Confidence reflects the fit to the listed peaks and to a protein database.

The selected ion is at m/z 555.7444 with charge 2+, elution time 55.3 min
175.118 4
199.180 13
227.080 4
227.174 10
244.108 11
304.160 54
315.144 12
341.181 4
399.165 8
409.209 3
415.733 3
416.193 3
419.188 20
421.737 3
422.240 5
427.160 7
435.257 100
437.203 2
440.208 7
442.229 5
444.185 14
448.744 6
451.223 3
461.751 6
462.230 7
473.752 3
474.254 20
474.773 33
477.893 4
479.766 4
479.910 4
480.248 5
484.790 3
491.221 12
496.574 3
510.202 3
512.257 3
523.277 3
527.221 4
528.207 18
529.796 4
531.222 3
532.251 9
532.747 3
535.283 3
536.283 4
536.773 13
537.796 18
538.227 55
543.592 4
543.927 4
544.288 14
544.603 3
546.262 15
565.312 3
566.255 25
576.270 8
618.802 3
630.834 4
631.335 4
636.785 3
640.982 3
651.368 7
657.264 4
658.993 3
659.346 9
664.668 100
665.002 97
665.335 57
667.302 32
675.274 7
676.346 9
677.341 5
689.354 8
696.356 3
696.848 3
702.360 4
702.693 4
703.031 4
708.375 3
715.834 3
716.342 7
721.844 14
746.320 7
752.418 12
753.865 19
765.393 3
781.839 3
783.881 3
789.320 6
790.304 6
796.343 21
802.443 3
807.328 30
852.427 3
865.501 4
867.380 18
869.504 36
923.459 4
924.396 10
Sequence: WGAQ(deam)TFDER (0.99)
Modifications: deamidation on Q4 | Formula: C49H67N13O17 | Theoretical neutral mass: 1109.4778 Da | Precursor mass error: -3.2 ppm | Bond coverage: 8 of 8 | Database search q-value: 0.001 | Order taken from the database: none
What each peak is: {"y2": 304.16, "y5": 667.30, "b7": 807.33, "y4": 566.26, "y6": 796.34, "y3": 419.19, "b5-NH3": 528.21, "y7": 867.38, "b4": 444.19, "b3": 315.14, "b2": 244.11, "y8": 924.40, "b4-NH3": 427.16, "b6-NH3": 675.27, "b7-NH3": 790.30, "b7-H2O": 789.32, "b5-H2O": 527.22, "y1": 175.12, "a4": 416.19}

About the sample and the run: Proteins were subjected to digestion with trypsin. The spectra come from LTQ Orbitrap Velos, and fragmentation was by CID.